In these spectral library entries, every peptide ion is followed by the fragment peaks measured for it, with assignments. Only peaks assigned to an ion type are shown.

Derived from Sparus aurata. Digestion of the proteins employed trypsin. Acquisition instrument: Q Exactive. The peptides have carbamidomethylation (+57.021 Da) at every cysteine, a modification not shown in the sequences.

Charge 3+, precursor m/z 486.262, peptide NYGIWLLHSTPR
110.071;701 immonium H
112.087;68 immonium R-NH3
136.075;1000 immonium Y
143.117;288 GI-CO internal
159.091;946 immonium W
171.112;107 GI internal
175.118;294 y1
250.117;760 a2
251.149;92 LH internal
255.145;118 y2-NH3
261.086;80 b2-NH3
272.173;304 y2
278.112;151 b2
290.152;104 y5-H2O^2+
299.157;359 y5^2+
300.170;157 IW internal
355.699;147 y6^2+
357.191;274 GIW internal
373.217;89 y3
412.242;125 y7^2+
460.249;490 y4
470.273;81 GIWL internal
496.767;128 y8-NH3^2+
505.280;374 y8^2+
590.331;77 y10^2+
597.307;714 y5
710.390;517 y6
823.475;279 y7
1009.550;138 y8
Estimated probability: 99%

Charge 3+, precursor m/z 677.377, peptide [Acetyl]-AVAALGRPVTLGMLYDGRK
143.117;142 VA-CO internal
147.112;717 y1
169.133;265 PV-CO internal
171.112;222 VA internal
173.127;248 VT-CO internal
185.127;225 a2
187.143;232 TL-CO internal
197.127;276 PV internal
201.122;709 VT internal
213.122;1000 b2
215.138;299 TL internal
242.149;167 VAA internal
284.159;799 b3
355.196;385 b4
360.234;346 y3
475.262;141 y4
638.322;353 y5
681.399;132 b7
751.407;238 y6
781.920;490 y14^2+
838.464;465 y15^2+
873.983;816 y16^2+
900.990;146 y17-NH3^2+
909.501;974 y17^2+
939.466;408 y8
978.570;226 b10
1148.676;230 b12
Estimated probability: 99%